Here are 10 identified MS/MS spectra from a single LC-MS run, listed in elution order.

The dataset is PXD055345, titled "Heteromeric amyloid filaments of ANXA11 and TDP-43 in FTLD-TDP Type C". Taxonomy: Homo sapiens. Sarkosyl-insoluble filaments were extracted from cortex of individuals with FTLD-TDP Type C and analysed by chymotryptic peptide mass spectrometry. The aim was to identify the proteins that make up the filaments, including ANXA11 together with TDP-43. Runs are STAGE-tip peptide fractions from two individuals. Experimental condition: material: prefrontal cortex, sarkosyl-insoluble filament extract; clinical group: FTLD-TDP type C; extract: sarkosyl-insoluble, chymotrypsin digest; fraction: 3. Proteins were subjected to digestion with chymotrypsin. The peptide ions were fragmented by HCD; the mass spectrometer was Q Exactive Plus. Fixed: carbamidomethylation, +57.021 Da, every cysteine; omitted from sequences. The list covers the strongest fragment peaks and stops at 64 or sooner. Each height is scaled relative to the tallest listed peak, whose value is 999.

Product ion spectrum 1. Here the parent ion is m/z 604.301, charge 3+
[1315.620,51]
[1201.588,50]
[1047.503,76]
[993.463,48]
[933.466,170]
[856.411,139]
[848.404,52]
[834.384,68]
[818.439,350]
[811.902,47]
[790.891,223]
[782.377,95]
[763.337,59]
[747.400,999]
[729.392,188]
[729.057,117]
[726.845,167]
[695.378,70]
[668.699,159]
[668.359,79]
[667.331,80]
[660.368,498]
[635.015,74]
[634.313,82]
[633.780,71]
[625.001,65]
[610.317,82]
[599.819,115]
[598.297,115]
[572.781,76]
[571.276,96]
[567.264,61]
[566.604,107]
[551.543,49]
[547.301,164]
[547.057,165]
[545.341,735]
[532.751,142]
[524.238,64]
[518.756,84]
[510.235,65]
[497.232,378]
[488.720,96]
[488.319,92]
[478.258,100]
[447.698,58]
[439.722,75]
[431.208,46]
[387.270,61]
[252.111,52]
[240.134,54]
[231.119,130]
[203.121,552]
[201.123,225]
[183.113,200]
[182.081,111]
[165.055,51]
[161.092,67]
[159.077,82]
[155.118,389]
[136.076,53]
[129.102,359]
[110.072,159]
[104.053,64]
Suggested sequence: VMKHNGPNDASDGTVRL [0.99]
Matched intensity: 71%; From protein: Heterogeneous nuclear ribonucleoprotein H3 (HNRNPH3, P31942); Protein's organism: Homo sapiens
Assigned peaks:
y7	747.400
y5	545.341
a2	203.121
y6	660.368
b9++	497.232
y8	818.439
int TV	201.123
y15++	790.891
int TV-H2O	183.113
y7-H2O	729.392
y9	933.466
y14++	726.845
Imm-H	110.072
b10++	532.751
y16++	856.411
b2	231.119
parent-H2O+++	598.297
b4-H2O	478.258
b9-NH3++	488.720
y16+++	571.276
y15-NH3++	782.377
y4	488.319
b5	610.317
int AS	159.077
b6	667.331
y11++	572.781
y10	1047.503
b8++	439.722
b12++	633.780
b10-NH3++	524.238
Imm-M	104.053
b11-H2O++	567.264
y3	387.270
int HN	252.111
y13	1315.620
y12	1201.588
b9	993.463
b8-NH3++	431.208

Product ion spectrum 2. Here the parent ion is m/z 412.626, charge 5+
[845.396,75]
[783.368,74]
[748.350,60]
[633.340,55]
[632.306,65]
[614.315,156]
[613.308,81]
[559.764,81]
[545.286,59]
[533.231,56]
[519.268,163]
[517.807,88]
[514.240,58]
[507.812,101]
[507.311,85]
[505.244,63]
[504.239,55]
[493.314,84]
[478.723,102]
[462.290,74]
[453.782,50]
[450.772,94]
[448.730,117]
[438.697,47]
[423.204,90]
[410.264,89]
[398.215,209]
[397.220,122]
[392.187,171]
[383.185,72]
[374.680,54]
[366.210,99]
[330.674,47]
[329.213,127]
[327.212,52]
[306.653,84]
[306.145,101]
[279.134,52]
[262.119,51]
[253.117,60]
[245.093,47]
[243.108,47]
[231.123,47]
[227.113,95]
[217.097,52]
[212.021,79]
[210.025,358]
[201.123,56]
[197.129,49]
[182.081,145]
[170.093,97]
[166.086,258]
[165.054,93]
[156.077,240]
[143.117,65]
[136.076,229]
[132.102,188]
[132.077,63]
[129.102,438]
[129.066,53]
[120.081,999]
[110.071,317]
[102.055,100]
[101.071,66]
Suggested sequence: AKKHLQISQEIGDRHGEL [0.90]
Matched intensity: 18%; From protein: G-protein-signaling modulator 1 (GPSM1, Q86YR5); Protein's organism: Homo sapiens
Assigned peaks:
Imm-H	110.071
y1	132.102
y7++	392.187
y8++	448.730
Imm-E	102.055
b7++	410.264
b9++	517.807
y7	783.368
y7-H2O++	383.185
Imm-Q	101.071
y9-H2O++	504.239
b8++	453.782

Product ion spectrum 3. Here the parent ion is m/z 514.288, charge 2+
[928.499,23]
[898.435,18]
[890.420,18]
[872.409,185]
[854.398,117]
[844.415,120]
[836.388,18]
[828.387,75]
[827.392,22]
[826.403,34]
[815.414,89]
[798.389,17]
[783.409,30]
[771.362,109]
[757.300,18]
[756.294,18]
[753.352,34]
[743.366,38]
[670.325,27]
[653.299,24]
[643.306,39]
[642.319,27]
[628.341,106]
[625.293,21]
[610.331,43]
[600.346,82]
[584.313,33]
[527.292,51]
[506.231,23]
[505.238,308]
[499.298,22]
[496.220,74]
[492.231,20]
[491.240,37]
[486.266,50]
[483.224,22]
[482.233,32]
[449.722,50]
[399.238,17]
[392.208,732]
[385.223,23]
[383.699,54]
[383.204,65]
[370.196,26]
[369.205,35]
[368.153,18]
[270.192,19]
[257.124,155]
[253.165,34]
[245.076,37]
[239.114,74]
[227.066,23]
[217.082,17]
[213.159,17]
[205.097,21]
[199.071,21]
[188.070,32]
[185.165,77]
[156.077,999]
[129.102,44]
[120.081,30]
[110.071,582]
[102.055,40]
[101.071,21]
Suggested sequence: VLQRPQTW [0.90]
Matched intensity: 6%; From protein: Ubiquitin-like modifier-activating enzyme 1 (UBA1, P22314); Protein's organism: Homo sapiens
Assigned peaks:
y6	815.414
a2	185.165
y5-NH3	670.325
y7	928.499
Imm-Q	101.071
y1	205.097
b2	213.159
y6-NH3	798.389

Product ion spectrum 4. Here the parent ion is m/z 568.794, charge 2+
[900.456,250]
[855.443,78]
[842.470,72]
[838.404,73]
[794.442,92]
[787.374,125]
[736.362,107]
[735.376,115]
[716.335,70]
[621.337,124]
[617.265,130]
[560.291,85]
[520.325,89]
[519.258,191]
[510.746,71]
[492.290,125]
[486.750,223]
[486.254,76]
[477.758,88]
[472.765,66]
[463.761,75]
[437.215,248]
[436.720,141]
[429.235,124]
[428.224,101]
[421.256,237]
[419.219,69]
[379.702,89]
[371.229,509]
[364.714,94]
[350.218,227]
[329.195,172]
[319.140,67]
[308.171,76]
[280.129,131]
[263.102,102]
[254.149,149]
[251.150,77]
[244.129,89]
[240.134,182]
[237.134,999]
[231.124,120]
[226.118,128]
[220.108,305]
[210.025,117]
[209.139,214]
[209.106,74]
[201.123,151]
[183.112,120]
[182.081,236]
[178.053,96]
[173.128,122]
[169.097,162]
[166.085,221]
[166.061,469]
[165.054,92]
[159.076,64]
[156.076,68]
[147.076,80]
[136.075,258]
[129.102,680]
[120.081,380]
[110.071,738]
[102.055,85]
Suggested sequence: VHLAVHAENF [0.99]
Matched intensity: 46%; From protein: TBC1 domain family member 24 (TBC1D24, Q9ULP9); Protein's organism: Homo sapiens
Assigned peaks:
b2	237.134
Imm-H	110.071
Imm-F	120.081
y8	900.456
int VHAE	437.215
b4	421.256
b3	350.218
y1	166.085
a2	209.139
y9++	519.258
b6++	329.195
y2	280.129
y5	617.265
y7	787.374
b8++	429.235
y2-NH3	263.102
b7++	364.714
b5	520.325
Imm-E	102.055
int HL	251.150
b9++	486.254
int AVH	308.171
y9-NH3++	510.746
y6	716.335

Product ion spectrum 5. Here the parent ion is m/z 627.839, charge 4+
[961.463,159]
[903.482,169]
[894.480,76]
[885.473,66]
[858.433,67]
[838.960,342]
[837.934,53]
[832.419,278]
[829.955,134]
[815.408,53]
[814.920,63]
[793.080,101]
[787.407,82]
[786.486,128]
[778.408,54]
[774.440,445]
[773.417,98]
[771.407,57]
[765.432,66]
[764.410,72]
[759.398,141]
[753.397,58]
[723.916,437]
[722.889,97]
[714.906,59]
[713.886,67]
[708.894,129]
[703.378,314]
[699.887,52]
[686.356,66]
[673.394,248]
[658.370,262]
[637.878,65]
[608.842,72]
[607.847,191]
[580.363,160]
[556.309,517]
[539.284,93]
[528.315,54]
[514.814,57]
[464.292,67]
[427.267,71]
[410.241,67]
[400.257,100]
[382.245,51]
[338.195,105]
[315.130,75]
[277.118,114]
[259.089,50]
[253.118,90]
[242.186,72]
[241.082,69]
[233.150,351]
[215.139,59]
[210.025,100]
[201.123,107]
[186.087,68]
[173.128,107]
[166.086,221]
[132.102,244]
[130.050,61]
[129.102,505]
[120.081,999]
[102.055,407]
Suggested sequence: KLGQEFEETTADNRKTKSIVTL [0.99]
Matched intensity: 68%; From protein: Myelin P2 protein (PMP2, P02689); Protein's organism: Homo sapiens
Assigned peaks:
Imm-F	120.081
b5	556.309
y14++	774.440
y13++	723.916
Imm-E	102.055
y2	233.150
y15++	838.960
b6	703.378
b7	832.419
y12++	673.394
y1	132.102
y16++	903.482
y10++	580.363
b8	961.463
b20+++	759.398
y15-H2O++	829.955
int EF	277.118
int SI	201.123
int SI-CO	173.128
b21+++	793.080
b5-NH3	539.284
y16-H2O++	894.480
int GQE	315.130
b2	242.186
b4	427.267
int GQ	186.087
b4-NH3	410.241
b6-NH3	686.356
y14-H2O++	765.432
y11++	637.878
y13-H2O++	714.906
y2-H2O	215.139
a5	528.315

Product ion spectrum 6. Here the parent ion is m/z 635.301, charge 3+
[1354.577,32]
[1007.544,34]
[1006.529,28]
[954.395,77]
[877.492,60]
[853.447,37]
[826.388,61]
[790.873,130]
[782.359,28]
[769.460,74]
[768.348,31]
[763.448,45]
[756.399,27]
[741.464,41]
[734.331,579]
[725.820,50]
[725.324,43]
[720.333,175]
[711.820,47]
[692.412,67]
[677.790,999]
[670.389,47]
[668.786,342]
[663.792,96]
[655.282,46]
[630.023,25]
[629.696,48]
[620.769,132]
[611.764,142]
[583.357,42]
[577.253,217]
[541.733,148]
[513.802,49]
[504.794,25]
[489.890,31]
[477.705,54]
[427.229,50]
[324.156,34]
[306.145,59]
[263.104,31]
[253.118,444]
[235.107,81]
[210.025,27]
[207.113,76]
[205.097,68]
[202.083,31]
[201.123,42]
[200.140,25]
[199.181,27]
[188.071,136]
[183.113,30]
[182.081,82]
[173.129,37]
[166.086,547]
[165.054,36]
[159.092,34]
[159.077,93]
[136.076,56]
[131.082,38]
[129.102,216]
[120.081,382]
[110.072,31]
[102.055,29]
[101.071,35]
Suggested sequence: SSQHRGDADQASNILASF [0.99]
Matched intensity: 70%; From protein: Matrin-3 (MATR3, P43243); Protein's organism: Homo sapiens
Assigned peaks:
b13++	677.790
b14++	734.331
y1	166.086
y2	253.118
Imm-F	120.081
b13-H2O++	668.786
b11++	577.253
b10++	541.733
b12-H2O++	611.764
b12++	620.769
b15++	790.873
int AS	159.077
y2-H2O	235.107
b9	954.395
b16++	826.388
y3-H2O	306.145
b9++	477.705
b14-NH3++	725.820
b14-H2O++	725.324
int AS-CO	131.082
Imm-Q	101.071
y3	324.156
b13	1354.577
Imm-H	110.072
int SN	202.083
b15-NH3++	782.359
Apparently also in the isolation window: VRLVDSVKENAGTVRIF (3+, m/z 635.03): b5 583.357, b6 670.389, y6 692.412, y7 763.448, b7 769.460, y8 877.492, y9 1006.529

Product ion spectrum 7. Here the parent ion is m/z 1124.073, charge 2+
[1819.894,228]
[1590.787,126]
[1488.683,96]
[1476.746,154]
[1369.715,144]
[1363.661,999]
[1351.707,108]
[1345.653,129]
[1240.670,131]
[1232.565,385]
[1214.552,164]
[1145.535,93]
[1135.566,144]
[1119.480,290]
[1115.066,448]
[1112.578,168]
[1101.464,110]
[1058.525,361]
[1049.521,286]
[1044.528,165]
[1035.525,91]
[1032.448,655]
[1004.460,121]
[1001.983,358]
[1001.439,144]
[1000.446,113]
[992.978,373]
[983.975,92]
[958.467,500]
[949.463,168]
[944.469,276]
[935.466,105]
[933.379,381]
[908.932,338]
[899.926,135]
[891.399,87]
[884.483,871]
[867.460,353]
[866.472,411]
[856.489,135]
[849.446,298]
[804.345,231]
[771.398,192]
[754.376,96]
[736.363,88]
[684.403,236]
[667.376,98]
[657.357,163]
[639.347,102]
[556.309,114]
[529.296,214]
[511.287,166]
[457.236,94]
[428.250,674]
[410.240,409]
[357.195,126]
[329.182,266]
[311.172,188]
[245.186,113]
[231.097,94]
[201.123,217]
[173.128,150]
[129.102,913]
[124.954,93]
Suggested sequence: EAKVTQNLPMKEGCTEVSLL [0.99]
Matched intensity: 65%; From protein: Heterogeneous nuclear ribonucleoprotein U-like protein 2 (HNRNPUL2, Q1KMD3); Protein's organism: Homo sapiens
Assigned peaks:
y12	1363.661
b8	884.483
b4	428.250
b17++	958.467
parent-H2O++	1115.066
b8-H2O	866.472
b4-H2O	410.240
b18-H2O++	992.978
b19++	1058.525
b18++	1001.983
b8-NH3	867.460
b16++	908.932
b19-H2O++	1049.521
b3	329.182
y16	1819.894
int VT	201.123
b5	529.296
b7	771.398
b3-H2O	311.172
b10	1112.578
b17-H2O++	949.463
b5-H2O	511.287
b6	657.357
y13	1476.746
int VT-CO	173.128
y10	1135.566
b12	1369.715
a8	856.489
b16-H2O++	899.926
b11	1240.670
y12-H2O	1345.653
y14	1590.787
int PMK	357.195
y2	245.186
b12-H2O	1351.707
b6-H2O	639.347
b7-NH3	754.376
int TE	231.097

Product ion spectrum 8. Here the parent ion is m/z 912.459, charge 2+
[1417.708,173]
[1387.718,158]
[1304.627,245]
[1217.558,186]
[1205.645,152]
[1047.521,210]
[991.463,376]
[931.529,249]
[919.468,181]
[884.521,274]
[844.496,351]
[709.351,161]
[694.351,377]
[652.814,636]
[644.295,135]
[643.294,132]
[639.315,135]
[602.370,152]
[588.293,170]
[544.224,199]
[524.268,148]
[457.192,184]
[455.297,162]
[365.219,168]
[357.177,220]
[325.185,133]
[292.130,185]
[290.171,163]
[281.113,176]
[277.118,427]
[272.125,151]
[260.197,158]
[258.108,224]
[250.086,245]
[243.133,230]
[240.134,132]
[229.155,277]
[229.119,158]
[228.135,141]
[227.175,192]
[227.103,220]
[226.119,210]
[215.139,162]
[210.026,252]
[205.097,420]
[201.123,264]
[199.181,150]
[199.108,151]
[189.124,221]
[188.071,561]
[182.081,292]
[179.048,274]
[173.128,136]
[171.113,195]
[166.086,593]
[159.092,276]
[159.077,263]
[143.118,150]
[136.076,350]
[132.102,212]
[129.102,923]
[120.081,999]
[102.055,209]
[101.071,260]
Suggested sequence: KNVIFEISPTEEVGDF [0.90]
Matched intensity: 25%; From protein: Ras GTPase-activating-like protein IQGAP1 (IQGAP1, P46940); Protein's organism: Homo sapiens
Assigned peaks:
Imm-F	120.081
y1	166.086
b12++	694.351
b7	844.496
b8	931.529
b2-NH3	226.119
Imm-E	102.055
int PTEE	457.192
y2	281.113
b4	455.297
b12	1387.718
b5	602.370
int VGD	272.125
b3-NH3	325.185

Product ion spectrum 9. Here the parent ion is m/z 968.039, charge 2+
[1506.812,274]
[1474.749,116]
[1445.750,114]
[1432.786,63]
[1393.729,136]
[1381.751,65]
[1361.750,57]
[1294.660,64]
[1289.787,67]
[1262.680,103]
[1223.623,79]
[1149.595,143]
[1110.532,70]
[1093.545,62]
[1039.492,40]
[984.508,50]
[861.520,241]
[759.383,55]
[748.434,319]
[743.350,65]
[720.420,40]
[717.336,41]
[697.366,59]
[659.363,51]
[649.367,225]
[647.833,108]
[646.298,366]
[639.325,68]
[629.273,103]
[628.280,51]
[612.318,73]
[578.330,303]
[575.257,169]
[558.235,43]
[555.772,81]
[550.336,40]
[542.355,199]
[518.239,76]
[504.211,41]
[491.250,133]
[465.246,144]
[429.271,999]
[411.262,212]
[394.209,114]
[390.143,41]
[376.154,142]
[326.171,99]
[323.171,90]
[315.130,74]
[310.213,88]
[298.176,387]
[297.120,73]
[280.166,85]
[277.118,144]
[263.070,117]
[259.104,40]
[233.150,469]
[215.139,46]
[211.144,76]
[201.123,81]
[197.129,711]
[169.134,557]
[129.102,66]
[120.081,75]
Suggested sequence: AGKNSGMPPGAAAIAVLPVTL [0.90]
Matched intensity: 49%; From protein: Dihydropteridine reductase (QDPR, P09417); Protein's organism: Homo sapiens
Assigned peaks:
y4	429.271
y2	233.150
int PVT	298.176
b7	646.298
b17	1506.812
y4-H2O	411.262
y5	542.355
int PPGAAA	465.246
b16	1393.729
int PPGAA	394.209
b15++	647.833
b7-NH3	629.273
int PPGA	323.171
int VLP	310.213
int PVT-H2O	280.166
b13++	555.772
b14	1223.623
b14++	612.318
b13	1110.532
b15-NH3++	639.325
y14	1289.787
b8	743.350
b15	1294.660
b16++	697.366
y2-H2O	215.139
int NSGM	390.143
b12	1039.492
int NSG	259.104

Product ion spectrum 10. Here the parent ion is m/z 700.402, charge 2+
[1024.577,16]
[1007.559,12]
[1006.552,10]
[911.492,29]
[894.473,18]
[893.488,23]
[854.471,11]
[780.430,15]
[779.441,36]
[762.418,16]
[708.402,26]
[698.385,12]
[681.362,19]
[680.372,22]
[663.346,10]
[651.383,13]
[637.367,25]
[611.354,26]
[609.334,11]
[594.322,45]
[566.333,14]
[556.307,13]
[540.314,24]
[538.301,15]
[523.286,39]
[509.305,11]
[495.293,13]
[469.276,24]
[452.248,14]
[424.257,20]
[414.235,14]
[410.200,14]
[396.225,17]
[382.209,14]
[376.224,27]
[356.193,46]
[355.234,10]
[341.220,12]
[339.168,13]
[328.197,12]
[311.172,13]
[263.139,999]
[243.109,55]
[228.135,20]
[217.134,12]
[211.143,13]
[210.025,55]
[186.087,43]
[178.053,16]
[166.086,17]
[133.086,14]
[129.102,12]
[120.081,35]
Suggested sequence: NAGLLAASVGGIIPF [0.99]
Matched intensity: 82%; From protein: NAD(P) transhydrogenase, mitochondrial (NNT, Q13423); Protein's organism: Homo sapiens
Assigned peaks:
y2	263.139
b3	243.109
b4	356.193
b7-NH3	594.322
b2	186.087
b6-NH3	523.286
b9-H2O	779.441
Imm-F	120.081
b11	911.492
y3	376.224
b7	611.354
b6	540.314
b5	469.276
b11-H2O	893.488
b8-H2O	680.372
int GGI	228.135
b8-NH3	681.362
b11-NH3	894.473
y1	166.086
b12	1024.577
b9-NH3	780.430
b5-NH3	452.248
int IP	211.143
b4-NH3	339.168
a4	328.197
int GGII	341.220
b8	698.385
b12-NH3	1007.559
b10	854.471
int AGLL	355.234